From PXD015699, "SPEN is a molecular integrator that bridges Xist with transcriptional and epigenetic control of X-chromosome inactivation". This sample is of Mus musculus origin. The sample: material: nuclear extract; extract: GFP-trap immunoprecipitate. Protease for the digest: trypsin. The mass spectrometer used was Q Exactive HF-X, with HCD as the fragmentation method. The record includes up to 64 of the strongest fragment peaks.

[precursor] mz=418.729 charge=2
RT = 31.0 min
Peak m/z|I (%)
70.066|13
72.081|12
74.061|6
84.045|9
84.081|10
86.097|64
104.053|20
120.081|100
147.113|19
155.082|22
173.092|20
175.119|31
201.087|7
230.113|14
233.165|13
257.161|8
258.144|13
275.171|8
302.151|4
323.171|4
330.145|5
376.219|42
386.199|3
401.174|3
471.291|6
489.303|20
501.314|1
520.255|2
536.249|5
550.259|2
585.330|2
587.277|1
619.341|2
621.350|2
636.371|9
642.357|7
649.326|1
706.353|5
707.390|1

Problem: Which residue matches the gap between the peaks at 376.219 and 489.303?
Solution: The spacing comes out at 113.084. That corresponds to leucine or isoleucine (L/I), residue mass 113.084.

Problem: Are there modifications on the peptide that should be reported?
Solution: No, none.

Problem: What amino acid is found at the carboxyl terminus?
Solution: K, that is, lysine.

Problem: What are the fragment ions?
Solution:
y1 +K	147.113
y2 +Q	275.171
y3 +T	376.219
y4 +L	489.303
y5 +F	636.371
b2 +EA	201.087
y2-H2O	257.161
y2-NH3	258.144
y4-H2O	471.291
y5-NH3	619.341
b3-H2O	330.145
a2	173.092
internal-TQ	230.113
T immonium	74.061
E-H2O immonium	84.045
K-NH3 immonium	84.081
L/I immonium	86.097
F immonium	120.081

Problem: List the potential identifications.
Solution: EAFLTQK (confidence 98%)

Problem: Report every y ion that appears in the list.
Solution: y1, y2, y3, y4 and y5.